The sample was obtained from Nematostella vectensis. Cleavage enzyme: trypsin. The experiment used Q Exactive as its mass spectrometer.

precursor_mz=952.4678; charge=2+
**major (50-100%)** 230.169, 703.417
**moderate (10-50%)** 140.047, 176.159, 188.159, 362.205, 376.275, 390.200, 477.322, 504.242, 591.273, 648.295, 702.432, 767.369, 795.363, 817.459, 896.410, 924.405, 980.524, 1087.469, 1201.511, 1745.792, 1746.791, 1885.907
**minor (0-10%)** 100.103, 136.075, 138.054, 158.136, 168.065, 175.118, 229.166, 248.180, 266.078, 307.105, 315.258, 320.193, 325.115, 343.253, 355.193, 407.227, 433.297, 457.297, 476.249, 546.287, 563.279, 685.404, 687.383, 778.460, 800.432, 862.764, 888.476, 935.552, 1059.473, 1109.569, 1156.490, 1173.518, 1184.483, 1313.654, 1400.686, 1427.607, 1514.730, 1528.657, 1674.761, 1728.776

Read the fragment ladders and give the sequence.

Since the precursor at m/z 952.4678 has charge 2+, its neutral mass is 1902.921 Da.

Here is the y series, read from the C-terminus and starting from water plus a proton (19.018):
y1 376.275: +357.257 = K(+229.16)
y2 477.322: +101.047 = T
y4 703.417: +226.095 = maybe E + P; order not shown
y5 817.459: +114.042 = N
y6 980.524: +163.065 = Y
y7 1109.569: +129.045 = E
y9 1313.654: +204.085 = maybe F + G; order not shown
y10 1400.686: +87.032 = S
y11 1514.730: +114.044 = N
End of the y ladder to MH+: 389.20 = C(+57.02) with the terminal +229.16

b series, N-terminal residue first, counted from a proton (1.007):
b1 390.200: +389.193 = C(+57.02) with the terminal +229.16
b2 504.242: +114.042 = N
b3 591.273: +87.031 = S
b4 648.295: +57.022 = G
b5 795.363: +147.068 = F
b6 924.405: +129.042 = E
b7 1087.469: +163.064 = Y
b8 1201.511: +114.042 = N
b10 1427.607: +226.096 = maybe E + P; order not shown
b11 1528.657: +101.050 = T
Step from the last b ion to MH+ less water: 357.26 = K(+229.16)

Sequence with mass gaps: (tmt)-C(cam)NSGFEYN[gap 226.096]TK(tmt).

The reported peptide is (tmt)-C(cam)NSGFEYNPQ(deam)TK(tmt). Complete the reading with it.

Gap 226.096 -> PQ(deam) (226.095)
The peptide's calculated mass is 1902.919 Da.

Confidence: almost certain
Interpreted peaks:
376.28  y1 +K(tmt)
477.32  y2 +T
703.42  y4 +PQ(deam)
817.46  y5 +N
980.52  y6 +Y
1109.57  y7 +E
1313.65  y9 +GF
1400.69  y10 +S
1514.73  y11 +N
390.20  b1 +(tmt)-C(cam)
504.24  b2 +N
591.27  b3 +S
648.30  b4 +G
795.36  b5 +F
924.41  b6 +E
1087.47  b7 +Y
1201.51  b8 +N
1427.61  b10 +PQ(deam)
1528.66  b11 +T
685.40  y4-H2O
800.43  y5-NH3
1184.48  b8-NH3
362.21  a1
476.25  a2
563.28  a3
767.37  a5
896.41  a6
1059.47  a7
1173.52  a8
136.08  Imm-Y
230.17  whole tag